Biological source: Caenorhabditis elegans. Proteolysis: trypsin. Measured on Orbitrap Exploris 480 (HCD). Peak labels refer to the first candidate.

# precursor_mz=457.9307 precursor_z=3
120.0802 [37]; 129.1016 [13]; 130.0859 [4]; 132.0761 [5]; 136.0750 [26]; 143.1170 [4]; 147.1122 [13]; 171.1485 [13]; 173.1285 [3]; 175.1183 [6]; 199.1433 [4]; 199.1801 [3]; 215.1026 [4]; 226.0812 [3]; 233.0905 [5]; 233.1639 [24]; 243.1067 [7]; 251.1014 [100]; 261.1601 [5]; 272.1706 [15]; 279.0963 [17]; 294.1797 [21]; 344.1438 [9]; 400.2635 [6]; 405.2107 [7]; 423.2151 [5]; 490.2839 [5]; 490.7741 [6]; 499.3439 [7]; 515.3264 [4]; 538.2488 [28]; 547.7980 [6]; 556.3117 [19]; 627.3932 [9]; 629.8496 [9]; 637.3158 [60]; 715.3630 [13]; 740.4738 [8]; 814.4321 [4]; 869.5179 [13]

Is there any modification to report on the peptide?
No, none to report.

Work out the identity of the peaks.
{"y1": 175.12, "y2": 272.17, "y3": 400.26, "y5": 627.39, "y6": 740.47, "y7": 869.52, "y9++": 556.31, "y10++": 629.85, "b2": 261.16, "y8-H2O++": 490.28, "y8-NH3++": 490.77, "y9-NH3++": 547.80, "a2": 233.16, "immonium F": 120.08}

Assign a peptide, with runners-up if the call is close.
{"LFNQELQVKPR": 0.99}

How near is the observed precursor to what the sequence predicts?
theoretical_mz=457.9296; error=+2.4 ppm.

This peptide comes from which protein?
RRM domain-containing protein (rbm-7, Q9XWV4), residues 77 to 87.

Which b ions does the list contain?
b2.

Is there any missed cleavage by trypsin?
Zero missed sites.